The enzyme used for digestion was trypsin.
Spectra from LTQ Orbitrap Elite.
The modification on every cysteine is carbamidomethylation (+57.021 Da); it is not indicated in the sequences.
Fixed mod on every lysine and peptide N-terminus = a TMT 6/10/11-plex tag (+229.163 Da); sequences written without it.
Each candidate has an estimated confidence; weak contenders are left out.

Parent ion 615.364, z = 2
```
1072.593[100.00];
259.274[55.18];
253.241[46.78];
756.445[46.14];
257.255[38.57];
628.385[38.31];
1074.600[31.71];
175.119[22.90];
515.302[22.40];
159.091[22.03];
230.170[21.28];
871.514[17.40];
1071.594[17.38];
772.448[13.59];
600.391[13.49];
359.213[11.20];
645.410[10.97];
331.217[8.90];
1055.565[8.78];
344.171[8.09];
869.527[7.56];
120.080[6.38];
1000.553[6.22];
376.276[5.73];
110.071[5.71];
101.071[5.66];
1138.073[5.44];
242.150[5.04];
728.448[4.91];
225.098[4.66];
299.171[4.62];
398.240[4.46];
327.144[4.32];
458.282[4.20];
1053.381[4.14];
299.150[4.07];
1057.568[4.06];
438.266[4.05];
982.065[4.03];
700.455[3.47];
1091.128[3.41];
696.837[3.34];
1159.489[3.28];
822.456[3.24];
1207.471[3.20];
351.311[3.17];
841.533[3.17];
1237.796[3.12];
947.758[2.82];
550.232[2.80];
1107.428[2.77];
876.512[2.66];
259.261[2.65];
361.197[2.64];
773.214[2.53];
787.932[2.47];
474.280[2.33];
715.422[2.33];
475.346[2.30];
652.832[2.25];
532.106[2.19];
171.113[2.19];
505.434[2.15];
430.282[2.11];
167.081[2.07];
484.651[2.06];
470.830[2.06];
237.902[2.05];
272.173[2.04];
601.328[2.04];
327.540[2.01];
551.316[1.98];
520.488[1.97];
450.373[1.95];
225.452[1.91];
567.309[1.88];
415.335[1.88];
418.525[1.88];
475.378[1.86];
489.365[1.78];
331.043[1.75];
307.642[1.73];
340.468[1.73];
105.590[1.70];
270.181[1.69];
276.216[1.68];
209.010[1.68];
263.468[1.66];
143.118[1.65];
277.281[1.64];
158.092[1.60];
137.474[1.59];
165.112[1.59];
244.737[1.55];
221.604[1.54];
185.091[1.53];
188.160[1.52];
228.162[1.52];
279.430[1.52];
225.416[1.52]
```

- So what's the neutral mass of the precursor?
  1228.713 Da; that is (m/z − 1.00728) times 2.

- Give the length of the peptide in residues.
  Residues: 8.

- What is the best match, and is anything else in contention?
  EVGLQIWR
Posterior probability: 99%

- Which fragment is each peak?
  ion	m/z
imm. Q	101.07
y1-NH3	158.09
imm. W	159.09
y1	175.12
intact tag	230.17
int(VGL)	270.18
int(GLQ)	299.17
a1	331.22
y2-NH3	344.17
b1	359.21
y2	361.20
int(VGLQ)	398.24
a2	430.28
b2	458.28
y3	474.28
b3	515.30
a4	600.39
b4	628.39
y5	715.42
a5	728.45
b5	756.45
y6	772.45
a6	841.53
b6	869.53
y7	871.51

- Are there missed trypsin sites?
  No missed cleavages.

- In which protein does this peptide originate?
  Actin-modulator (MGAL_10B092197A, A0A8B6E885), residues 45 to 52.

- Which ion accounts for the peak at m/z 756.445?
  That peak, m/z 756.445, is b5: the first 5 residues (EVGLQ), charge 1+.

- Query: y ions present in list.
  y1, y2, y3, y5, y6 and y7.